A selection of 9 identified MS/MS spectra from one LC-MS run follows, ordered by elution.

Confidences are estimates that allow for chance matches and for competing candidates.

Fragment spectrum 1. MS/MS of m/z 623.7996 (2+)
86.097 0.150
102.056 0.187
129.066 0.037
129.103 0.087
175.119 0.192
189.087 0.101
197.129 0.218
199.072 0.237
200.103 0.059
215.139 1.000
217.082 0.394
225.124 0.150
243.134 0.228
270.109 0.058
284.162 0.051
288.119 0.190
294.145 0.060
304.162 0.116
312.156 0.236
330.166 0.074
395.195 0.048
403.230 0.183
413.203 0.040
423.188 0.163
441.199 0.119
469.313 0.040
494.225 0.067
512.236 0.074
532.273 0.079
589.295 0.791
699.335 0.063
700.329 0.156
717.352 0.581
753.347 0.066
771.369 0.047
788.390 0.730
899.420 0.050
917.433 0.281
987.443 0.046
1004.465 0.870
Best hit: ELSEAQGEVER
Confidence: near certain
Other possibilities: none
Mods: none
Share of listed intensity explained: 89%
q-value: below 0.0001
Order not shown by the fragments: E1-L2
Interpreted peaks: 86.097 imm L/I, 102.056 a1, 175.119 y1, 189.087 internal SE-CO, 199.072 internal SE-H2O, 200.103 internal AQ, 215.139 a2, 217.082 internal SE, 225.124 b2-H2O, 243.134 b2, 270.109 internal SEA-H2O, 288.119 internal SEA, 304.162 y2, 312.156 b3-H2O, 330.166 b3, 403.230 y3, 441.199 b4-H2O, 494.225 y9-NH3²⁺, 512.236 b5-H2O, 532.273 y4, 589.295 y5, 700.329 y6-NH3, 717.352 y6, 771.369 y7-NH3, 788.390 y7, 899.420 y8-H2O, 917.433 y8, 987.443 y9-NH3, 1004.465 y9

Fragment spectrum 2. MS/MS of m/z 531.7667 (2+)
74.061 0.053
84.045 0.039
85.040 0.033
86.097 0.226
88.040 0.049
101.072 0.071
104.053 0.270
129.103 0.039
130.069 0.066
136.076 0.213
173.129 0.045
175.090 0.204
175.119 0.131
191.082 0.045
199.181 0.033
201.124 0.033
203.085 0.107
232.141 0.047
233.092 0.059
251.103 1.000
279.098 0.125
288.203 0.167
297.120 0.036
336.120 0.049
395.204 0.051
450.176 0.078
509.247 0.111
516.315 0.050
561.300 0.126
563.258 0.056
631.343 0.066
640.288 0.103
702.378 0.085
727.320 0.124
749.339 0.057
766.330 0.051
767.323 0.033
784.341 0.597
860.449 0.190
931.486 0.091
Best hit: MAGTADVEIR
Confidence: near certain
Other possibilities: none
Mods: none
Share of listed intensity explained: 34%
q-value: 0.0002
Order not shown by the fragments: G3-T4, V7-E8
Interpreted peaks: 74.061 imm T, 84.045 imm E-H2O, 86.097 imm L/I, 88.040 imm D, 104.053 imm M, 175.090 a2, 175.119 y1, 203.085 b2, 288.203 y2, 516.315 y4, 631.343 y5, 702.378 y6, 860.449 y8, 931.486 y9

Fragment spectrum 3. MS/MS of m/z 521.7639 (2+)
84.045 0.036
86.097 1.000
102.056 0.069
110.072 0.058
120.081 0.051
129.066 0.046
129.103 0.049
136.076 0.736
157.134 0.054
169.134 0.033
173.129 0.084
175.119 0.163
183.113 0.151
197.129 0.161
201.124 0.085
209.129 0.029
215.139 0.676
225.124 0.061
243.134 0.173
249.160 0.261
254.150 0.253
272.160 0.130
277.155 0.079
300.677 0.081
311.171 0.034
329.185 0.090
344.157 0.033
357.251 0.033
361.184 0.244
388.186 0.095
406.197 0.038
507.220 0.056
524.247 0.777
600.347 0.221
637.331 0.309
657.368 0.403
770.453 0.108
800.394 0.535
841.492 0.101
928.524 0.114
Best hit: EIYIYGER
Confidence: near certain
Other possibilities: none
Mods: none
Share of listed intensity explained: 69%
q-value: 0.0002
Order not shown by the fragments: E1-I2, G6-E7
Interpreted peaks: 84.045 imm E-H2O, 86.097 imm L/I, 102.056 a1, 136.076 imm Y, 175.119 y1, 215.139 a2, 225.124 b2-H2O, 243.134 b2, 249.160 internal IY-CO, 277.155 internal IY, 344.157 y3-NH3, 361.184 y3, 388.186 b3-H2O, 406.197 b3, 507.220 y4-NH3, 524.247 y4, 637.331 y5, 800.394 y6
Further peaks fit a co-eluting peptide: ISALGPGGLTR (2+), giving 201.124 b2, 272.160 b3, 600.347 y6, 657.368 y7, 770.453 y8, 841.492 y9, 928.524 y10

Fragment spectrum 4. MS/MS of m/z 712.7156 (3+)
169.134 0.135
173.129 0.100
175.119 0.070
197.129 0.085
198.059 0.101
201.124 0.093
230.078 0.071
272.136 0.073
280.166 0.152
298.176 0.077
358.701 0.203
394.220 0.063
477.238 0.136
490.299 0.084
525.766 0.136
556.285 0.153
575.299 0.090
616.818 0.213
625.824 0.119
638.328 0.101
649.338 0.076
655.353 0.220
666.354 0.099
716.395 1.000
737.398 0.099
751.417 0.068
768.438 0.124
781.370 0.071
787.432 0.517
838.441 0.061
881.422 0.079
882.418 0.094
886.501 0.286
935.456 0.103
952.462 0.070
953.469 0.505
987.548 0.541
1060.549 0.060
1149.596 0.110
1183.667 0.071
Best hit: KHESGVVTDPVTVAPETTLR
Confidence: near certain
Other possibilities: none
Mods: none
Share of listed intensity explained: 81%
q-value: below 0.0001
Order not shown by the fragments: K1-V6, P15-E16, T17-L19
Interpreted peaks: 169.134 internal PV-CO, 173.129 internal VT-CO, 175.119 y1, 197.129 internal PV, 201.124 internal VT, 280.166 internal PVT-H2O, 298.176 internal PVT, 358.701 y6²⁺, 394.220 y7²⁺, 477.238 b9²⁺, 490.299 y4, 525.766 b10²⁺, 575.299 b11²⁺, 616.818 b12-H2O²⁺, 625.824 b12²⁺, 638.328 b6, 666.354 b13-H2O²⁺, 716.395 y6, 737.398 b7, 787.432 y7, 838.441 b8, 886.501 y8, 935.456 b9-H2O, 953.469 b9, 987.548 y9, 1149.596 b11, 1183.667 y11

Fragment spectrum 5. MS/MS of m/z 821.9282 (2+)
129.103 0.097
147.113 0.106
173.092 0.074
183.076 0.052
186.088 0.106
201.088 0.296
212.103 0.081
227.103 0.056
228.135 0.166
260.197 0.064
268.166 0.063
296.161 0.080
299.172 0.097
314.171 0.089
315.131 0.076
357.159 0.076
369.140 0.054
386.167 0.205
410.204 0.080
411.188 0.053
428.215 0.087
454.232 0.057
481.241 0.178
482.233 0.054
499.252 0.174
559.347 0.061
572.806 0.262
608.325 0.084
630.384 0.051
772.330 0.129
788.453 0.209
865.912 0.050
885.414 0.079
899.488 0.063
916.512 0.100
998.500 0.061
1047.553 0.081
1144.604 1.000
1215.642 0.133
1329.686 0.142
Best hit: EAINAPMQGTAADIIK
Confidence: near certain
Other possibilities: none
Mods: none
Share of listed intensity explained: 81%
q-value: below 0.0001
Order not shown by the fragments: E1-A2, G9-T10, A12-I14
Interpreted peaks: 129.103 y1-H2O, 147.113 y1, 173.092 a2, 183.076 b2-H2O, 186.088 internal NA, 201.088 b2, 228.135 internal IN, 260.197 y2, 296.161 b3-H2O, 299.172 internal AIN, 314.171 b3, 357.159 internal PMQ, 410.204 b4-H2O, 411.188 b4-NH3, 428.215 b4, 481.241 b5-H2O, 499.252 b5, 559.347 y5, 572.806 y11²⁺, 608.325 y12²⁺, 630.384 y6, 788.453 y8, 899.488 y9-NH3, 916.512 y9, 1047.553 y10, 1144.604 y11, 1215.642 y12, 1329.686 y13

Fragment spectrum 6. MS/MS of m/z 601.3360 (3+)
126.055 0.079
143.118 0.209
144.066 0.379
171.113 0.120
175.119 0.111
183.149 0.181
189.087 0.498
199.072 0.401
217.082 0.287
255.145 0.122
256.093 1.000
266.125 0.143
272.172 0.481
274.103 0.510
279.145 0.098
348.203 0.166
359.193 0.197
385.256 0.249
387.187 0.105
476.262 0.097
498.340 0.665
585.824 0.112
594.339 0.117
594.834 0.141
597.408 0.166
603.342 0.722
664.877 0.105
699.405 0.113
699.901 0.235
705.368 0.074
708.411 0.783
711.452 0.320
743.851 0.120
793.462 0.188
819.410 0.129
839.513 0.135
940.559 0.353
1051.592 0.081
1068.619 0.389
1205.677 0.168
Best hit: DTGLPIHQTQNVLIPR
Confidence: near certain
Other possibilities: none
Mods: none
Share of listed intensity explained: 89%
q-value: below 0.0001
Order not shown by the fragments: D1-T2, P5-I6
Interpreted peaks: 143.118 internal GL-CO, 171.113 internal GL, 175.119 y1, 189.087 a2, 199.072 b2-H2O, 217.082 b2, 255.145 y2-NH3, 256.093 b3-H2O, 266.125 internal HQ, 272.172 y2, 274.103 b3, 348.203 internal PIH, 359.193 a4, 385.256 y3, 387.187 b4, 476.262 internal PIHQ, 498.340 y4, 594.339 y10-H2O²⁺, 594.834 y10-NH3²⁺, 597.408 y5, 603.342 y10²⁺, 699.405 y12-H2O²⁺, 699.901 y12-NH3²⁺, 705.368 internal PIHQTQ, 708.411 y12²⁺, 711.452 y6, 793.462 y14²⁺, 839.513 y7, 940.559 y8, 1051.592 y9-NH3, 1068.619 y9, 1205.677 y10

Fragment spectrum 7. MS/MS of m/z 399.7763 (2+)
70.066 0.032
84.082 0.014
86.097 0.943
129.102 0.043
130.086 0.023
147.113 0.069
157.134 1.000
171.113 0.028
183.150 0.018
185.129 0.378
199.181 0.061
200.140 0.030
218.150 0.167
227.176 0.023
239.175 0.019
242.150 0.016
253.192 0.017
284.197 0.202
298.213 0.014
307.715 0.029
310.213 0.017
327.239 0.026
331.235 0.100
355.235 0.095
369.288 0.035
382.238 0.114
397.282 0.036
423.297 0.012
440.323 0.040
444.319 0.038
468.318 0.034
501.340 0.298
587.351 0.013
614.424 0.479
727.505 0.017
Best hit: ALLGLLAK
Confidence: near certain
Other possibilities: none
Mods: none
Share of listed intensity explained: 93%
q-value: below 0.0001
Order not shown by the fragments: none
Interpreted peaks: 84.082 imm K-NH3, 86.097 imm L/I, 129.102 y1-H2O, 130.086 y1-NH3, 147.113 y1, 157.134 a2, 171.113 internal LG, 185.129 b2, 199.181 internal LL-CO, 200.140 y2-H2O, 218.150 y2, 227.176 internal LL, 284.197 internal LLG, 298.213 b3, 307.715 y6²⁺, 327.239 a4, 331.235 y3, 355.235 b4, 397.282 internal LLGL, 440.323 a5, 444.319 y4, 468.318 b5, 501.340 y5, 614.424 y6, 727.505 y7

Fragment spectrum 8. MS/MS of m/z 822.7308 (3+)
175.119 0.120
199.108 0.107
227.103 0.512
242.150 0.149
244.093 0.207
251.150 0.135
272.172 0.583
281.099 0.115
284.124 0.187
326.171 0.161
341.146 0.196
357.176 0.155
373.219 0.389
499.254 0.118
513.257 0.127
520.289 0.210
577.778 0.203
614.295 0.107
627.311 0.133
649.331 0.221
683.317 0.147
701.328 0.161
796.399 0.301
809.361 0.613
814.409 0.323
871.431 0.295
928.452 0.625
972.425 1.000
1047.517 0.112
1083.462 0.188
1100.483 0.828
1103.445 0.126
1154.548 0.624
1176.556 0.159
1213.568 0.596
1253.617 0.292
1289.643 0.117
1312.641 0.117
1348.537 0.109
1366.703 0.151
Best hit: HIEFSSIGGPEVLQYC(cam)EFTPR
Confidence: near certain
Other possibilities: none
Mods: carbamidomethylation on C16
Share of listed intensity explained: 89%
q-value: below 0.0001
Order not shown by the fragments: H1-I2, E3-S5
Interpreted peaks: 175.119 y1, 199.108 internal TP, 227.103 internal PE, 242.150 internal LQ, 251.150 b2, 272.172 y2, 284.124 internal GPE, 326.171 internal PEV, 341.146 internal GGPE, 373.219 y3, 513.257 b10²⁺, 520.289 y4, 577.778 b11²⁺, 614.295 b5, 627.311 b12²⁺, 649.331 y5, 683.317 b6-H2O, 701.328 b6, 796.399 b7-H2O, 809.361 y6, 814.409 b7, 871.431 b8, 928.452 b9, 972.425 y7, 1083.462 y8-NH3, 1100.483 y8, 1154.548 b11, 1213.568 y9, 1253.617 b12, 1312.641 y10, 1366.703 b13

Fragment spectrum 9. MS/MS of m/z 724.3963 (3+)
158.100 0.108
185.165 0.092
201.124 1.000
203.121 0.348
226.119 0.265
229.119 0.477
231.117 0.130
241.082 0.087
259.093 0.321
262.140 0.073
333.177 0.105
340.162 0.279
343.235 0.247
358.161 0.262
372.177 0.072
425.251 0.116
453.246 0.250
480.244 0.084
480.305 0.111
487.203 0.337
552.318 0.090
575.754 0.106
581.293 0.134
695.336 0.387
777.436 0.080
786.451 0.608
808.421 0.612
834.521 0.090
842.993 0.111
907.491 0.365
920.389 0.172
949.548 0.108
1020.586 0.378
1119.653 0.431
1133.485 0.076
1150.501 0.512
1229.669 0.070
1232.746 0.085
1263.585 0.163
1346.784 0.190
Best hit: DLEEIPQNIVADLQIHPVK
Confidence: near certain
Other possibilities: none
Mods: none
Share of listed intensity explained: 60%
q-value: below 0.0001
Order not shown by the fragments: D1-L2, P6-Q7, L13-H16, P17-K19
Interpreted peaks: 201.124 a2, 226.119 internal PQ, 229.119 b2, 241.082 internal EE-H2O, 259.093 internal EE, 340.162 internal PQN, 343.235 y3, 358.161 b3, 372.177 internal LEE, 453.246 internal IPQN, 487.203 b4, 552.318 internal PQNIV, 786.451 y14²⁺, 834.521 y7, 842.993 y15²⁺, 949.548 y8, 1020.586 y9, 1119.653 y10, 1232.746 y11, 1346.784 y12
Further peaks fit a co-eluting peptide: MVTFHTNFGDIVINTFADK (3+), giving 231.117 b2, 262.140 y2, 333.177 y3, 480.244 y4, 581.293 y5, 695.336 y6, 808.421 y7, 907.491 y8, 1150.501 b10, 1263.585 b11

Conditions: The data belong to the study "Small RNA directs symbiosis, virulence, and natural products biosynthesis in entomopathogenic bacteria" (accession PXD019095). The analysed material came from Photorhabdus laumondii. Enzymatic digestion was performed using trypsin. Analysis was carried out on Q Exactive.